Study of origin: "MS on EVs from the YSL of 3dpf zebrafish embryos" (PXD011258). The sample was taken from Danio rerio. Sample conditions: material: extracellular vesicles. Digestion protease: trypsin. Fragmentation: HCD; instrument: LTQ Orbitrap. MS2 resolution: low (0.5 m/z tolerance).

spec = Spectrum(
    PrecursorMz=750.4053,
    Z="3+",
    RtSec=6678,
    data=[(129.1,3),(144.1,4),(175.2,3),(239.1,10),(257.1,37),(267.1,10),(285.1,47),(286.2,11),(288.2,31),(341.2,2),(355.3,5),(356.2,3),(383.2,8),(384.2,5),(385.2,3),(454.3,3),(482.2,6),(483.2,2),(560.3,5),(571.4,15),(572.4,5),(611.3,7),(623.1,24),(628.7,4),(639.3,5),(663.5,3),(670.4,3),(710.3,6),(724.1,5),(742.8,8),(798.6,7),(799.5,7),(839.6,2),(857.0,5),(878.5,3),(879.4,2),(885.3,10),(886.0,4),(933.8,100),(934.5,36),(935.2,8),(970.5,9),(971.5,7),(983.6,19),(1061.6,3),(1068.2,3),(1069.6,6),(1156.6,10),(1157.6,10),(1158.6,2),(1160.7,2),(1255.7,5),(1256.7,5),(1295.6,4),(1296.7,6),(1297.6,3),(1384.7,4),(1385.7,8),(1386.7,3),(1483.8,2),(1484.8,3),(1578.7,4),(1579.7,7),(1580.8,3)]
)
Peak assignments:
288.2	y2 +IR
670.4	y6
970.5	y9 +GDK
1069.6	y10 +V
1156.6	y11 +S
1255.7	y12 +V
1384.7	y13 +E
1483.8	y14 +V
885.3	y17++ +GDI
933.8	y18++ +P
623.1	y18+++
285.1	b2 +(+42.01)-EI
1579.7	b15
267.1	b2-H2O
144.1	a1
257.1	a2
571.4	y5 or y16+++
971.5	y9 isotope
1484.8	y14 isotope
1580.8	b15 isotope
First choice: (+42.01)-EIVPGDIVEVSVGDKVPADIR
Estimated probability: 0.80
Also possible: nothing close
Measured neutral mass: 2248.194 Da